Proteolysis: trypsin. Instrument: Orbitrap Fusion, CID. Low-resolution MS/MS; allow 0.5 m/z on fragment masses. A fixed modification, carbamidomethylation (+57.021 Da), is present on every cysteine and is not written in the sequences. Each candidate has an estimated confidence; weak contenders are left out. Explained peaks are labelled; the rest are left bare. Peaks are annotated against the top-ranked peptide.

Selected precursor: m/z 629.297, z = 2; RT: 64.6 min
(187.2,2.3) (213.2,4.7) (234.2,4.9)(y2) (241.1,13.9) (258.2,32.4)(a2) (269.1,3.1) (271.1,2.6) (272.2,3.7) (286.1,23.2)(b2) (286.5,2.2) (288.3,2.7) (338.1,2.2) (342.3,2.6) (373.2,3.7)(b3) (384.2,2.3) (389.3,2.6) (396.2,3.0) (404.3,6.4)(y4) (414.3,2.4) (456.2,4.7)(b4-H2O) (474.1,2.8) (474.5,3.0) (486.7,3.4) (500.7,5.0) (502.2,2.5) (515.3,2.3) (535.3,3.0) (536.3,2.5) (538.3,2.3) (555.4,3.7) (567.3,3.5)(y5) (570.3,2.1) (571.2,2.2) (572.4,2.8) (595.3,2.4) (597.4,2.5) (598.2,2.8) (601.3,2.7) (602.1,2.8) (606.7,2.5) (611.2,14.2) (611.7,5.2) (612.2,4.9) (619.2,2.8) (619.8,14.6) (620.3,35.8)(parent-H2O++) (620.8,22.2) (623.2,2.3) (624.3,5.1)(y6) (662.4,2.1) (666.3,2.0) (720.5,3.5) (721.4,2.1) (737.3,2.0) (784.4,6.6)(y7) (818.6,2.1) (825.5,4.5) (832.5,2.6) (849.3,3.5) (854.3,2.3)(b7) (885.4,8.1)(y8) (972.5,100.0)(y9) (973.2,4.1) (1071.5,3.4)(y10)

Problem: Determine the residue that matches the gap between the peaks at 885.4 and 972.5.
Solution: The residue mass of serine (S) is 87.0, which matches the gap of 87.1.

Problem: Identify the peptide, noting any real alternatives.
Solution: WVSTCGYGLSK
Confidence: confident, 99%
Other possibilities: none

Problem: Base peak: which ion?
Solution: At m/z 972.5: y9, corresponding to the last 9 residues (STCGYGLSK), charge 1+.

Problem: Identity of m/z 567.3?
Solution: The peak at m/z 567.3 belongs to y5, i.e. the last 5 residues (YGLSK), charge 1+.